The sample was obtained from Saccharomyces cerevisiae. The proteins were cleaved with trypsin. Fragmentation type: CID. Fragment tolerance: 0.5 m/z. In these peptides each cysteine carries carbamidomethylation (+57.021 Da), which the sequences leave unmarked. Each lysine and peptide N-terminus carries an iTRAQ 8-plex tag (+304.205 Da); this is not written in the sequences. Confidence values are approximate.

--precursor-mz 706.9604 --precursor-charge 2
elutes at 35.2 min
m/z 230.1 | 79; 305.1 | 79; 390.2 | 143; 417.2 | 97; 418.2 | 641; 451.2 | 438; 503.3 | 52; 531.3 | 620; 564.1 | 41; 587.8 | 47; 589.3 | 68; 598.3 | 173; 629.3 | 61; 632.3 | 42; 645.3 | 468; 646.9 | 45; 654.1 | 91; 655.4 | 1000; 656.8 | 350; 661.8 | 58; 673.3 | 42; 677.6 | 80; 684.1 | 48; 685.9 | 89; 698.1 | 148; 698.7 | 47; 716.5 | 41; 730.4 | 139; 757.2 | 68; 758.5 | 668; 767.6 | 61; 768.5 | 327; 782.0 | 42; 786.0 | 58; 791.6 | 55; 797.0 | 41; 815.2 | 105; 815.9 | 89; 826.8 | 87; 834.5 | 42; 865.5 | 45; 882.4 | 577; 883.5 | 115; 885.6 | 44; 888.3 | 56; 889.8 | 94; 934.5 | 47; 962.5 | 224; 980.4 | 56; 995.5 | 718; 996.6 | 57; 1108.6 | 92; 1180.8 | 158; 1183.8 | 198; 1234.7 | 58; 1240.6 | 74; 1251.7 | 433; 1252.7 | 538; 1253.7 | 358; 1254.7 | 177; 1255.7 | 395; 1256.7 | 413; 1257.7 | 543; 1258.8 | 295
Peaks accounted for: 451.2: y1+ +K | 598.3: y2+ +F | 655.4: y3+ +G | 768.5: y4+ +I | 882.4: y5+ +N | 995.5: y6+ +I | 418.2: b1+ +L | 531.3: b2+ +I | 645.3: b3+ +N | 758.5: b4+ +I | 962.5: b6+ +GF | 865.5: y5-NH3+ | 390.2: a1+ | 503.3: a2+ | 730.4: a4+ | 934.5: a6+ | 698.1: precursor-H2O++ | 883.5: y5+ iso1 | 996.6: y6+ iso1
Call: LINIGFK
Confidence: 0.99
Mass error: +3.5 ppm
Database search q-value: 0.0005
Organism: Saccharomyces cerevisiae
Order taken from the database: none